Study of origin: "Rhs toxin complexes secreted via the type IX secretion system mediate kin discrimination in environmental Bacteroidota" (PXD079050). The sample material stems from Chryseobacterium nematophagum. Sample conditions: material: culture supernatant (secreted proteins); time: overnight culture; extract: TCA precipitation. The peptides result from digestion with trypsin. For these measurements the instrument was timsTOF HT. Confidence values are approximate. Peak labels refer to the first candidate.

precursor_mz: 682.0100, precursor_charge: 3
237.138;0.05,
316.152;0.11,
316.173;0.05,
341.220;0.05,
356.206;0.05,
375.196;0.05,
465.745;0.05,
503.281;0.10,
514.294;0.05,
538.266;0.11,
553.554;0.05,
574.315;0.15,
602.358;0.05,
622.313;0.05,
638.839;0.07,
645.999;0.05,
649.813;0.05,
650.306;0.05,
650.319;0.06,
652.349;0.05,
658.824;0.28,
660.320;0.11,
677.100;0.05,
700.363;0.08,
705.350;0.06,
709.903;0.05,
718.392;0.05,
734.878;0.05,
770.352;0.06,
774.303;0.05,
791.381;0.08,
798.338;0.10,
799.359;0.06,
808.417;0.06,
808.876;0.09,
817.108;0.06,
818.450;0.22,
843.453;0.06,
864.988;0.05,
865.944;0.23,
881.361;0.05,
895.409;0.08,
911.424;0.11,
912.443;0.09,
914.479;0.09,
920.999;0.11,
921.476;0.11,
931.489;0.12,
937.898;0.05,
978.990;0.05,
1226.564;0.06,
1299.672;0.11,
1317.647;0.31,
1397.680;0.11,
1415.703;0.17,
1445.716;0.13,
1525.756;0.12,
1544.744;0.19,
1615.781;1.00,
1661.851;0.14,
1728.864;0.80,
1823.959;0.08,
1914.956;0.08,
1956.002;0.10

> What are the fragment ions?
y4 (503.281), y5 +A (574.315), y6 +M (705.350), y7 +L (818.450), y11++ (658.824), y12 +V (1415.703), y13 +E (1544.744), y14 +A (1615.781), y15 +L (1728.864), y16++ +I (921.476), y17++ +D (978.990), b3 +SDI (316.152), b11 (1226.564), y11-H2O++ (649.813), y11-NH3++ (650.306), y12-H2O (1397.680), y16-H2O (1823.959), y11-H2O++ isotope (650.319)

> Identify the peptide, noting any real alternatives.
SDILAEVHTMELMAQEVK (confidence 99%)